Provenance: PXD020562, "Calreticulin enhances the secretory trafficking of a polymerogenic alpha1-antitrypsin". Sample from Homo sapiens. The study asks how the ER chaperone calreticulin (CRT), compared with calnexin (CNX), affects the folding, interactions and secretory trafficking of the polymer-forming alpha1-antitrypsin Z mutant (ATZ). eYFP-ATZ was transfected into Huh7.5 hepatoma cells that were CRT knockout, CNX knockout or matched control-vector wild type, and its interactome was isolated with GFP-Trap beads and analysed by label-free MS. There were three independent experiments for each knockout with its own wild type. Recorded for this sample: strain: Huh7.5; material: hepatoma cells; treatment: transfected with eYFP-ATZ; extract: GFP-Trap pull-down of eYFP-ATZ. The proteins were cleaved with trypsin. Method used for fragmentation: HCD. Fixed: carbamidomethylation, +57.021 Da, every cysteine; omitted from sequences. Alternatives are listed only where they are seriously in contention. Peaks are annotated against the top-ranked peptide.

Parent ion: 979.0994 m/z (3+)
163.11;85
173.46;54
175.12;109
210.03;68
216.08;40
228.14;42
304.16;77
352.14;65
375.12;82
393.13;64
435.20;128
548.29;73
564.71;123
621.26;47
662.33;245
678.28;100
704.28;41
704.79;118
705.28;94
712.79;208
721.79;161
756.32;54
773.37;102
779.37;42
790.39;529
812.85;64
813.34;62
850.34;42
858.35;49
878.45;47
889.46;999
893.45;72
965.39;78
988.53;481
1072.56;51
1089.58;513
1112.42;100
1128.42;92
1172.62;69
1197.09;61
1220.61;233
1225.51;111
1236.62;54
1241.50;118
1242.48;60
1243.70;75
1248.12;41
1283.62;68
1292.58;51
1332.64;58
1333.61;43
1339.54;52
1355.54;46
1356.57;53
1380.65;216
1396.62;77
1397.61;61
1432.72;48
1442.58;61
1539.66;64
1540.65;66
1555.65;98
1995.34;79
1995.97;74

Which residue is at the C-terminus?
Arginine, symbol R.

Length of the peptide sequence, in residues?
Residues: 24.

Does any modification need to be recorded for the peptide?
Yes, specifically oxidation on M1.

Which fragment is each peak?
- 175.12: y1
- 304.16: y2
- 435.20: y3
- 548.29: y4
- 662.33: y5
- 790.39: y6
- 889.46: y7
- 988.53: y8
- 1089.58: y9
- 1220.61: y10
- 1380.65: y11
- 352.14: b3
- 1128.42: b9
- 564.71: b9++
- 1241.50: b10
- 621.26: b10++
- 1355.54: b11
- 678.28: b11++
- 1442.58: b12
- 721.79: b12++
- 1555.65: b13
- 858.35: b14++
- 773.37: y6-NH3
- 1072.56: y9-NH3
- 712.79: b12-H2O++
- 965.39: b16-H2O++
- 228.14: IN internal
- 375.12: CMT-H2O internal
- 393.13: CMT internal

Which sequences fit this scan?
M[Oxidation]GFCTDREDINSLCMTVVQNLMER
Confidence: near certain, 99%

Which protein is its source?
Hydroxymethylglutaryl-CoA synthase, cytoplasmic (HMGCS1, Q01581), residues 56 to 79.

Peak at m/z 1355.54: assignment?
The peak at m/z 1355.54 is assigned to b11, which represents the first 11 residues (MGFCTDREDIN), charge 1+.

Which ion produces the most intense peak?
At m/z 889.46 the ion is y7, which denotes the last 7 residues (VQNLMER), charge 1+.

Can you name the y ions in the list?
y1, y2, y3, y4, y5, y6, y7, y8, y9, y10 and y11.